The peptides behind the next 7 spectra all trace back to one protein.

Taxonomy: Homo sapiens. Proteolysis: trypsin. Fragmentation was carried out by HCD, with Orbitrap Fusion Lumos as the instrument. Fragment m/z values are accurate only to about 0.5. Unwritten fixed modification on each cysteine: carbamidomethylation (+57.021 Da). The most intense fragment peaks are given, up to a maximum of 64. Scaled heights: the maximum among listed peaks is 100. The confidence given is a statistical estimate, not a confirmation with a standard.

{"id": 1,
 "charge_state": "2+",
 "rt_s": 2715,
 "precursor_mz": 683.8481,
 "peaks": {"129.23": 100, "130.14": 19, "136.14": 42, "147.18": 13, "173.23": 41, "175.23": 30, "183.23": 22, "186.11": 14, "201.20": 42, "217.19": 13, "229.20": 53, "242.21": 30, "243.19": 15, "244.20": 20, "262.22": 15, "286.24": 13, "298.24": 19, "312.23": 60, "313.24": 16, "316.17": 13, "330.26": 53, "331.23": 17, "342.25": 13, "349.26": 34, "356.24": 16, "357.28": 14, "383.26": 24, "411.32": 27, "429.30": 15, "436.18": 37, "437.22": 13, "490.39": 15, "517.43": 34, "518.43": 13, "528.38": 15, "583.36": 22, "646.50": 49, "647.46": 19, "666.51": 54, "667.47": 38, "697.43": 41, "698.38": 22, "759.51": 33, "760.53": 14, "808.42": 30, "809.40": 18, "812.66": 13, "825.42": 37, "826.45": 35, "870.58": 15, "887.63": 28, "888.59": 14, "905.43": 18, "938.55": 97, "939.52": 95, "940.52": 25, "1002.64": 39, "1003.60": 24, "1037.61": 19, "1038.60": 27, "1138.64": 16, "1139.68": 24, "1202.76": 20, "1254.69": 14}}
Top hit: LDTVLQNFSSDK
Confidence in the match: 99%
Identified fragments:
y1-H2O: 129.23
y1: 147.18
a2: 201.20
b2: 229.20
y2-H2O: 244.20
y2: 262.22
b3-H2O: 312.23
b3: 330.26
y3: 349.26
b4-H2O: 411.32
b4: 429.30
y4: 436.18
y4+i: 437.22
y5: 583.36
y6: 697.43
y6+i: 698.38
y7: 825.42
y8: 938.55
y9: 1037.61
y10: 1138.64

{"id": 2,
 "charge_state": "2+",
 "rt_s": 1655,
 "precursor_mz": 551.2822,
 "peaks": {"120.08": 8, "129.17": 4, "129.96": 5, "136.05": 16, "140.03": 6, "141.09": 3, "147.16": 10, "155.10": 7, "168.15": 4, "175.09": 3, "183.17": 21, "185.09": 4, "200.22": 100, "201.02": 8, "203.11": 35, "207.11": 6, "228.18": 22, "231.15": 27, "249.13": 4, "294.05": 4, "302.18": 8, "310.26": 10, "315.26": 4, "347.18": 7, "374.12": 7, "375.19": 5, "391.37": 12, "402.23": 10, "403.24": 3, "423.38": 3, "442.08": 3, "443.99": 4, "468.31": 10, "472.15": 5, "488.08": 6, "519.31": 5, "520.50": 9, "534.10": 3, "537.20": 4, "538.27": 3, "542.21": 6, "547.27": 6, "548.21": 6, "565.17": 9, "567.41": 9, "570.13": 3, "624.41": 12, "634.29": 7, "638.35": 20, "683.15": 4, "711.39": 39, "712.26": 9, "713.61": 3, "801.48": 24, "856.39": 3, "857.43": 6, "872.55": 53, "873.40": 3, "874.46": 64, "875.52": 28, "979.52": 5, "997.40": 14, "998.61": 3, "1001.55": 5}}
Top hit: NLYSSNLYK
Confidence in the match: 99%
Identified fragments:
y1-H2O: 129.17
imm. Y: 136.05
y1: 147.16
a2: 200.22
b2: 228.18
y2: 310.26
b3-NH3: 374.12
b3: 391.37
y3: 423.38
y4-H2O: 519.31
b5-H2O: 547.27
b5-NH3: 548.21
b5: 565.17
y5: 624.41
y6: 711.39
y6+i: 712.26
y7-H2O: 856.39
y7-NH3: 857.43
y7: 874.46
y7+i: 875.52

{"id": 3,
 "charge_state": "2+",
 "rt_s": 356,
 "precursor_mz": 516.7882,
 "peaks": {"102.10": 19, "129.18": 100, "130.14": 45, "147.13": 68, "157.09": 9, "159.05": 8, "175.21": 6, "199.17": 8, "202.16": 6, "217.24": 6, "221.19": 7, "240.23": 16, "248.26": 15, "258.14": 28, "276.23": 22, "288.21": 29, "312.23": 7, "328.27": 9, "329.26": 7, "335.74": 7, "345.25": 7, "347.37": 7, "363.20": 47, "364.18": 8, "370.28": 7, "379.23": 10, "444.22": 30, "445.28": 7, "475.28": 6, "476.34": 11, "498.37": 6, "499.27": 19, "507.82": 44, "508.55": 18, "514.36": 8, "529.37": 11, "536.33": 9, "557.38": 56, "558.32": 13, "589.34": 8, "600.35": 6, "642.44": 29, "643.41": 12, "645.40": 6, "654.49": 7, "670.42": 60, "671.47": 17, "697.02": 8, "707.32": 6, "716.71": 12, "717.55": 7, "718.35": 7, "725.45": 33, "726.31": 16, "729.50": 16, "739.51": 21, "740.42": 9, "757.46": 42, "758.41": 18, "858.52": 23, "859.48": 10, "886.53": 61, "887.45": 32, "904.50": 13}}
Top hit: RASEIISEK
Confidence in the match: 99%
Identified fragments:
a1: 129.18
y1: 147.13
y2-H2O: 258.14
y2: 276.23
b6^2: 335.74
y3-H2O: 345.25
y3: 363.20
y3+i: 364.18
b7^2: 379.23
b4: 444.22
b4+i: 445.28
y4: 476.34
precursor-H2O^2: 507.82
a5: 529.37
b5: 557.38
b5+i: 558.32
y5: 589.34
a6: 642.44
b6: 670.42
b6+i: 671.47
y6: 718.35
a7: 729.50
b7-H2O: 739.51
b7: 757.46
b7+i: 758.41
y8-H2O or a8: 858.52
b8: 886.53
b8+i: 887.45

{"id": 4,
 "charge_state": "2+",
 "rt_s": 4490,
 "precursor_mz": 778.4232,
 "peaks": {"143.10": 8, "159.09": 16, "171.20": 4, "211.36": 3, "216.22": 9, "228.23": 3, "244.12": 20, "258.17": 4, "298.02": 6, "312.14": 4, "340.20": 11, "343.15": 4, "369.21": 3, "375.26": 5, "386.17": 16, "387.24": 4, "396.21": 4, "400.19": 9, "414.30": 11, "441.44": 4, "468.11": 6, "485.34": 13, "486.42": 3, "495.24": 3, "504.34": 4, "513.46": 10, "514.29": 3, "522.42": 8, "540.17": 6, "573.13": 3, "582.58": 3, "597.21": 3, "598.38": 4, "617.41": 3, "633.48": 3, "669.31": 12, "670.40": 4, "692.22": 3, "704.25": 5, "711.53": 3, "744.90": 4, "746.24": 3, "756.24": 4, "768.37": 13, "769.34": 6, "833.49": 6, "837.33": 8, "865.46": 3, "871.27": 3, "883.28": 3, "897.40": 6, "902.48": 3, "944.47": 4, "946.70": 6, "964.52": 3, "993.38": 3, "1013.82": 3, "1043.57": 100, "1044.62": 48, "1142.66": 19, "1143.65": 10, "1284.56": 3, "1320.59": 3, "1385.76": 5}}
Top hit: GIGWVPIESLEVEK
Confidence in the match: 99%
Identified fragments:
a2: 143.10
imm. W: 159.09
b2: 171.20
b3: 228.23
y2-H2O: 258.17
y3: 375.26
a4: 386.17
b4-H2O: 396.21
b4: 414.30
a5: 485.34
b5-H2O: 495.24
y4: 504.34
b5 or y9-H2O^2: 513.46
y9^2: 522.42
y5: 617.41
y7: 833.49
y8: 946.70
y9: 1043.57
y9+i: 1044.62
y10: 1142.66
y10+i: 1143.65
y12: 1385.76

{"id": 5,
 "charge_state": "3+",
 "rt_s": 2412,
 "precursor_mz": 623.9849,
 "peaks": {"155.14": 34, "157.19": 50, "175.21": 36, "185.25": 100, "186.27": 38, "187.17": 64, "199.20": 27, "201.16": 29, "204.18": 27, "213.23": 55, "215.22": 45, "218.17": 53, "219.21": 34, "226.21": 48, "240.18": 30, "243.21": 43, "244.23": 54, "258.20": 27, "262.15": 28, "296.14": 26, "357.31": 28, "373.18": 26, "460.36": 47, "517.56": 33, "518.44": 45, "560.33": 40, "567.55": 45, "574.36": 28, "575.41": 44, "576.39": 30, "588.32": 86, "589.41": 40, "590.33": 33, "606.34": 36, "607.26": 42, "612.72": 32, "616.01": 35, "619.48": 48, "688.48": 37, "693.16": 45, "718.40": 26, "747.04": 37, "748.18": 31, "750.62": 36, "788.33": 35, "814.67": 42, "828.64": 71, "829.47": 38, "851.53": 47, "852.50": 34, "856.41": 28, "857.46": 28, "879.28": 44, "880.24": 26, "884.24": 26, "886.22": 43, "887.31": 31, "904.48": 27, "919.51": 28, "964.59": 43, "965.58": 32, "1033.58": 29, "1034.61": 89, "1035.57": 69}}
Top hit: NQENFSSVLYKENLGK
Confidence in the match: 99%
Identified fragments:
y2: 204.18
a2: 215.22
b2: 243.21
y5: 560.33
y11^2: 619.48
y6: 688.48
y12^2: 693.16
y14^2: 814.67
y7: 851.53
y8: 964.59
y8+i: 965.58

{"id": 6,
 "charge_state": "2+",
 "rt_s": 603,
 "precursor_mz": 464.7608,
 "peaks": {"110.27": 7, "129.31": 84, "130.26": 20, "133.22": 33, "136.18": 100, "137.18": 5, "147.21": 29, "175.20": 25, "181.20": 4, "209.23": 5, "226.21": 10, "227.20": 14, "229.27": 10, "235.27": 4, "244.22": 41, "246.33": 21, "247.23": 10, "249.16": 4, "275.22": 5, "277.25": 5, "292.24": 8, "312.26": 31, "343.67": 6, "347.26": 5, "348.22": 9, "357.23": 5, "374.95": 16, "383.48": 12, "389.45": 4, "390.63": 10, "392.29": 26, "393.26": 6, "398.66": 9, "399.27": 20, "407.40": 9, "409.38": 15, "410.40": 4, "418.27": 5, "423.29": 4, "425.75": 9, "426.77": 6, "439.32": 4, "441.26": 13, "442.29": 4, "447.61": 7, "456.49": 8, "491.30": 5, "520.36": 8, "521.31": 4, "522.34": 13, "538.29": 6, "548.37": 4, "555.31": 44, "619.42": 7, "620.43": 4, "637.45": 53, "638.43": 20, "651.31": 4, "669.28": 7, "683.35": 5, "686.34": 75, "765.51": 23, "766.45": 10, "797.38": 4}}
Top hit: YKDLYVK
Confidence in the match: 99%
Identified fragments:
y1: 147.21
y2-NH3: 229.27
y2: 246.33
b2-NH3: 275.22
b2: 292.24
y6^2: 383.48
y3-NH3: 392.29
y3-NH3+i: 393.26
b3: 407.40
y3: 409.38
y3+i: 410.40
b4: 520.36
b4+i: 521.31
y4: 522.34
y5-H2O: 619.42
y5: 637.45
y5+i: 638.43
b5: 683.35
y6: 765.51
y6+i: 766.45

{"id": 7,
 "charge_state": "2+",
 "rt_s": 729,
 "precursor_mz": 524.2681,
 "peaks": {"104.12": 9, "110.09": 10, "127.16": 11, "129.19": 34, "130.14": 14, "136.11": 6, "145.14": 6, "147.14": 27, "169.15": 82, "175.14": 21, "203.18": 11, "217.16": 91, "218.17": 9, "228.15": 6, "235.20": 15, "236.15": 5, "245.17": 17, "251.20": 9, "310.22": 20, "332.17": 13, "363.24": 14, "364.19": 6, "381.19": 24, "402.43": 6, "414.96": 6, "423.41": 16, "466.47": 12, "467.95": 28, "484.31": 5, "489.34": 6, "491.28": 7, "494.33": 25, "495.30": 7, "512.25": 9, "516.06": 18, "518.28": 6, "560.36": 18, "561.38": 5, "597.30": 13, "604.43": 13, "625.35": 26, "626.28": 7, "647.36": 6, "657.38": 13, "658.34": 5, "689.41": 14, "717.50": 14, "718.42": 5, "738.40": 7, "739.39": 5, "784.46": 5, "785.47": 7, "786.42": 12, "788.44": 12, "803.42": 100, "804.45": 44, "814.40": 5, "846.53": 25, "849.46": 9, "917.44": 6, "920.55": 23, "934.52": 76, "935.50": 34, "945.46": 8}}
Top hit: IMNEHLYK
Confidence in the match: 99%
Identified fragments:
imm. M: 104.12
imm. H: 110.09
y1-H2O: 129.19
imm. Y: 136.11
y1: 147.14
a2: 217.16
b2-NH3: 228.15
b2: 245.17
y2: 310.22
y6^2: 402.43
y3: 423.41
y7^2: 467.95
y4: 560.36
y4+i: 561.38
a5: 597.30
b5: 625.35
b5+i: 626.28
y5: 689.41
b6: 738.40
y6-H2O: 785.47
y6-NH3: 786.42
y6: 803.42
y6+i: 804.45
y7-NH3: 917.44
y7: 934.52
y7+i: 935.50

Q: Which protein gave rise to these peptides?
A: Nebulin (NEB, P20929).